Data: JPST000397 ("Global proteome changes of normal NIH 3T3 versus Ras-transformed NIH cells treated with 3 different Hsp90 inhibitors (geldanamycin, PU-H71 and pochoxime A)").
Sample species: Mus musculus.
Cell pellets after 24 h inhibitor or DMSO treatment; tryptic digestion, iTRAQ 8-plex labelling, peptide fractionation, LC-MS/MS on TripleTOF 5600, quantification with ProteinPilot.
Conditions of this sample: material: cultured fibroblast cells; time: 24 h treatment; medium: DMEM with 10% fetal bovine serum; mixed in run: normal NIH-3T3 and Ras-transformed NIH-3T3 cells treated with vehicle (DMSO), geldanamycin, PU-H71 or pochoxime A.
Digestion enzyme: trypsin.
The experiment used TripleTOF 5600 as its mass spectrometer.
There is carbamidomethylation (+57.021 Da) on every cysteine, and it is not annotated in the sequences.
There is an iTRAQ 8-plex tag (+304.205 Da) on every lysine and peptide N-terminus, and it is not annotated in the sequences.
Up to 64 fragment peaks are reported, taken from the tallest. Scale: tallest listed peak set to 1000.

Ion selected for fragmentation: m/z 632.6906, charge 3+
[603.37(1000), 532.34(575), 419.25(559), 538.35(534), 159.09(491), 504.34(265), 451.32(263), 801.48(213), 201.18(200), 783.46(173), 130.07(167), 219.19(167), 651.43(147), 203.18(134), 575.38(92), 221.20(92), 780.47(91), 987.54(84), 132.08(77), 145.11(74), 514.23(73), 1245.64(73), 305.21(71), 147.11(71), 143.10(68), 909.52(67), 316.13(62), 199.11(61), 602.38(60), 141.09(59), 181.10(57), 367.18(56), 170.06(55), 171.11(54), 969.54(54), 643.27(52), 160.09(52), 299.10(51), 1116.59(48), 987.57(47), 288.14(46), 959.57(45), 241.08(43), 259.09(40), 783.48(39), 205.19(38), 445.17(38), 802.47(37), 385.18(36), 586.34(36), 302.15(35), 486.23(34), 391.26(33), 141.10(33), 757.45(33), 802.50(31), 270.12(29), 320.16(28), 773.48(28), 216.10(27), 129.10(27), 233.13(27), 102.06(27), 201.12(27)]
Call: NLAPTWEELSK - 99%
Molecular formula: C72[13C]14H138N20[15N]2O25; Bond coverage: 9 of 10; Protein match: Thioredoxin domain-containing protein 5 (Txndc5, Q91W90); Organism: Mus musculus; Measured neutral mass: 1895.050 Da; Residues whose order the peaks leave open: P4-T5
Interpreted peaks: {"b3": 603.37, "b2": 532.34, "b1": 419.25, "y2": 538.35, "immonium W": 159.09, "a2": 504.34, "y1": 451.32, "b5": 801.48, "b5-18": 783.46, "y3": 651.43, "a3": 575.38, "y4": 780.47, "PTWE internal": 514.23, "b8": 1245.64, "tag ion": 305.21, "y5": 909.52, "WE internal": 316.13, "PT internal": 199.11, "PT-18 internal": 181.10, "PTW-18 internal": 367.18, "PT-28 internal": 171.11, "b6-18": 969.54, "PTWEE internal": 643.27, "b7": 1116.59, "TW internal": 288.14, "EE-18 internal": 241.08, "EE internal": 259.09, "WEE internal": 445.17, "PTW internal": 385.18, "b3-17": 586.34, "a1": 391.26, "TW-18 internal": 270.12, "a5": 773.48, "immonium E": 102.06, "LS internal": 201.12}